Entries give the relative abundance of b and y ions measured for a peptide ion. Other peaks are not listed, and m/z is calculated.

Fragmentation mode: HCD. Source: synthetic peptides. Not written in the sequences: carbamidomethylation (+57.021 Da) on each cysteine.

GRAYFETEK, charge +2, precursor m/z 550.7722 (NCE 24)
147.113[516] (y1), 214.130[69] (b2), 276.155[227] (y2), 377.203[450] (y3), 413.198[47] (b7^2)
448.230[31] (b4), 506.246[59] (y4), 595.299[109] (b5), 653.314[71] (y5), 724.341[608] (b6)
816.377[73] (y6), 825.389[432] (b7), 887.415[148] (y7), 954.432[1000] (b8)

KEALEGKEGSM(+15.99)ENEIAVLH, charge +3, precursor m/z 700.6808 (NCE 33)
156.077[1000] (y1), 258.145[49] (b2), 269.161[317] (y2), 329.182[44] (b3), 368.229[59] (y3)
439.266[82] (y4), 442.266[38] (b4), 471.748[4] (b9^2), 536.261[6] (y9^2), 552.350[39] (y5)
571.309[51] (b5), 579.777[5] (y10^2), 628.330[39] (b6), 653.303[24] (b12^2), 681.393[14] (y6)
710.325[31] (b13^2), 756.425[18] (b7), 765.367[17] (y14^2), 774.846[105] (b14^2), 795.436[19] (y7)
829.888[13] (y15^2), 831.388[27] (b15^2), 866.907[35] (b16^2), 885.468[12] (b8), 886.430[12] (y16^2)
916.441[8] (b17^2), 921.949[12] (y17^2), 924.479[19] (y8), 986.470[9] (y18^2), 1029.521[6] (b10)
1215.567[8] (y11), 1305.599[6] (b12), 1344.610[6] (y12)

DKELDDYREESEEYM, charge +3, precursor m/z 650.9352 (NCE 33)
150.058[1000] (y1), 244.129[214] (b2), 313.122[383] (y2), 373.172[234] (b3), 486.256[120] (b4)
601.283[99] (b5), 647.283[97] (b10^2), 690.799[119] (b11^2), 716.310[55] (b6), 755.321[337] (b12^2)
819.842[666] (b13^2)

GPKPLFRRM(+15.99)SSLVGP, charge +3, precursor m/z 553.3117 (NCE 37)
116.071[730] (y1), 155.081[142] (b2), 173.092[1000] (y2), 272.160[17] (y3), 283.176[46] (b3)
476.796[13] (b8^2), 593.829[6] (b10^2), 637.345[76] (b11^2), 640.382[22] (b6), 688.379[295] (y12^2)
693.887[204] (b12^2), 743.422[110] (b13^2), 752.427[71] (y13^2), 771.932[85] (b14^2), 1186.651[8] (b10)

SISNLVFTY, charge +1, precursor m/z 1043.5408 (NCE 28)
182.081[12] (y1), 201.123[109] (b2), 283.129[93] (y2), 288.155[31] (b3), 402.198[283] (b4)
430.197[74] (y3), 515.282[1000] (b5), 529.266[33] (y4), 614.351[381] (b6), 642.350[24] (y5)
761.419[143] (b7), 843.425[11] (y7), 862.467[114] (b8)

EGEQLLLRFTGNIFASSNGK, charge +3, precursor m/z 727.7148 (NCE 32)
147.113[158] (y1), 187.071[113] (b2), 204.134[139] (y2), 318.177[124] (y3), 405.209[252] (y4)
492.241[521] (y5), 563.278[637] (y6), 699.860[393] (y13^2), 710.347[1000] (y7), 756.402[531] (y14^2)
812.944[666] (y15^2), 823.431[162] (y8), 869.486[564] (y16^2), 933.515[191] (y17^2), 994.495[186] (y10)
1026.547[98] (y19^2), 1095.543[94] (y11), 1244.663[64] (b11), 1358.706[101] (b12)

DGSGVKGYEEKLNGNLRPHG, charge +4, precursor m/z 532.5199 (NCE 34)
173.056[995] (b2), 213.098[317] (y2), 260.088[274] (b3), 290.172[86] (y5^2), 301.151[119] (b7^2)
310.151[515] (y3), 317.109[233] (b4), 369.212[319] (y10^3), 375.704[288] (y7^2), 412.227[167] (y11^3)
432.725[604] (y8^2), 455.241[137] (y12^3), 466.252[513] (y4), 489.267[592] (y9^2), 528.602[204] (y14^3)
553.315[601] (y10^2), 571.301[676] (y15^3), 579.336[353] (y5), 601.294[299] (b7), 604.323[137] (y16^3)
617.836[259] (y11^2), 623.331[635] (y17^3), 632.314[319] (b12^2), 652.341[640] (y18^3), 671.348[298] (y19^3)
682.357[341] (y12^2), 693.379[298] (y6), 750.401[1000] (y7), 764.357[346] (b8), 792.400[688] (y14^2)
856.447[221] (y15^2), 864.443[740] (y8), 893.400[233] (b9), 977.528[263] (y9), 1022.443[138] (b10)

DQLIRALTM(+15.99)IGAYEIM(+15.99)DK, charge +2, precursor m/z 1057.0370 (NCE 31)
147.113[321] (y1), 244.093[200] (b2), 262.140[450] (y2), 357.177[153] (b3), 409.175[888] (y3)
522.259[924] (y4), 614.840[581] (b11^2), 650.358[200] (b12^2), 651.302[348] (y5), 810.483[460] (b7)
814.365[333] (y6), 885.402[104] (y7), 911.531[380] (b8), 942.424[494] (y8), 999.524[1000] (y17^2)
1058.566[179] (b9), 1171.650[484] (b10), 1228.672[162] (b11), 1299.709[403] (b12), 1462.772[339] (b13)
1591.815[450] (b14)

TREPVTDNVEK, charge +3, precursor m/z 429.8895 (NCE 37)
147.113[124] (y1), 194.103[72] (b3^2), 242.629[194] (b4^2), 276.155[218] (y2), 292.164[4] (b5^2)
342.687[28] (b6^2), 353.174[5] (y6^2), 375.224[104] (y3), 387.199[1000] (b3), 484.251[858] (b4)
489.267[168] (y4), 583.320[214] (b5), 604.294[164] (y5), 684.367[9] (b6), 705.341[264] (y6)
799.394[22] (b7), 804.410[6] (y7), 913.437[12] (b8)

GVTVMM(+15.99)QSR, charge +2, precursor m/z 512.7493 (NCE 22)
157.097[163] (b2), 175.119[81] (y1), 258.145[273] (b3), 262.151[56] (y2), 334.646[124] (y5^2)
357.213[94] (b4), 384.181[120] (y6^2), 390.210[82] (y3), 434.704[912] (y7^2), 484.239[24] (y8^2)
488.254[17] (b5), 537.245[254] (y4), 668.285[1000] (y5), 767.354[370] (y6), 868.402[513] (y7)

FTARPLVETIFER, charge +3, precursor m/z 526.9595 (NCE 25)
175.119[63] (y1), 226.119[20] (y3^2), 238.634[12] (b4^2), 249.123[191] (b2), 282.661[71] (y4^2)
287.161[29] (b5^2), 304.162[99] (y2), 333.184[56] (y5^2), 343.703[93] (b6^2), 393.237[207] (b7^2)
397.706[18] (y6^2), 447.240[11] (y7^2), 451.230[729] (y3), 457.758[246] (b8^2), 476.262[43] (b4)
508.282[166] (b9^2), 552.308[11] (y9^2), 564.314[311] (y4), 564.824[16] (b10^2), 573.314[2] (b5)
630.359[38] (y10^2), 638.358[2] (b11^2), 665.362[522] (y5), 665.878[1000] (y11^2), 686.398[321] (b6)
716.401[599] (y12^2), 785.467[284] (b7), 794.404[354] (y6), 893.473[29] (y7), 914.509[168] (b8)
1006.557[3] (y8), 1015.557[115] (b9), 1103.609[14] (y9), 1128.641[12] (b10)

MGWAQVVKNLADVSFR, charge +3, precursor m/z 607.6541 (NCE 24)
175.119[16] (y1), 189.069[111] (b2), 322.187[30] (y2), 375.149[224] (b3), 409.219[276] (y3)
446.186[143] (b4), 507.763[179] (b9^2), 508.288[259] (y4), 525.291[174] (y9^2), 564.305[335] (b10^2)
574.244[64] (b5), 574.825[265] (y10^2), 599.824[163] (b11^2), 623.315[841] (y5), 657.337[195] (b12^2)
673.313[106] (b6), 688.388[436] (y12^2), 694.352[841] (y6), 706.871[28] (b13^2), 723.907[732] (y13^2)
772.381[142] (b7), 807.436[71] (y7), 816.946[369] (y14^2), 845.457[1000] (y15^2), 900.476[69] (b8)
921.479[125] (y8), 1014.519[155] (b9), 1127.603[32] (b10)

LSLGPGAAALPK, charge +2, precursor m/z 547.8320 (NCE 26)
147.113[220] (y1), 201.123[680] (b2), 244.166[408] (y2), 357.250[75] (y3), 362.721[853] (y8^2)
371.229[278] (b4), 391.232[402] (y9^2), 428.287[41] (y4), 447.774[481] (y10^2), 491.290[105] (y11^2)
499.324[92] (y5), 525.303[45] (b6), 570.361[34] (y6), 627.382[83] (y7), 724.435[884] (y8)
781.457[1000] (y9), 851.499[71] (b10), 894.541[290] (y10), 981.573[135] (y11)